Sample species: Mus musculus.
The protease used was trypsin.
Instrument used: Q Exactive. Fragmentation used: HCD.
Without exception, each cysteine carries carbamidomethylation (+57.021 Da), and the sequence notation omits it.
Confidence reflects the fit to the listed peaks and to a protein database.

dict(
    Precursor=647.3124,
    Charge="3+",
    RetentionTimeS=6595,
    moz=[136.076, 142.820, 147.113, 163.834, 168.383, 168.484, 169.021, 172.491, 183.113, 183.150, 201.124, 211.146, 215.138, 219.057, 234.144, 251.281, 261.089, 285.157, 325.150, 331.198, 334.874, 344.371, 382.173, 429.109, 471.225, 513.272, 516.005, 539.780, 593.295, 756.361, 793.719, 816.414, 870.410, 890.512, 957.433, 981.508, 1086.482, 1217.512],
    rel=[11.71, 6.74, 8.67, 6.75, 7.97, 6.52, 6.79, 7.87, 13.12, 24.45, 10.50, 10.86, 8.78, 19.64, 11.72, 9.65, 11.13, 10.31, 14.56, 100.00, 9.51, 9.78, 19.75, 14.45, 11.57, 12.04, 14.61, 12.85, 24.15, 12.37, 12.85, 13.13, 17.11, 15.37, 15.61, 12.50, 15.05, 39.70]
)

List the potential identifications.
EVNGLPIMESNYFDPSK
Chance of being right: 0.99

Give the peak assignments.
136.076 (immonium Y) | 147.113 (y1) | 183.150 (internal-LP-CO) | 201.124 (a2) | 211.146 (internal-LP) | 234.144 (y2) | 285.157 (internal-NGL) | 325.150 (b3-H2O) | 331.198 (y3) | 382.173 (b4-H2O) | 471.225 (internal-PIME) | 513.272 (b5) | 593.295 (y5) | 756.361 (y6) | 870.410 (y7) | 957.433 (y8) | 1086.482 (y9) | 1217.512 (y10)

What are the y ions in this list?
y1, y2, y3, y5, y6, y7, y8, y9 and y10.

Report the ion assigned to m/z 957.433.
m/z: 957.433 | Ion: y8 | Description: the last 8 residues (SNYFDPSK), charge 1+

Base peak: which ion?
Identity of m/z 331.198: y3 - the last 3 residues (PSK), charge 1+.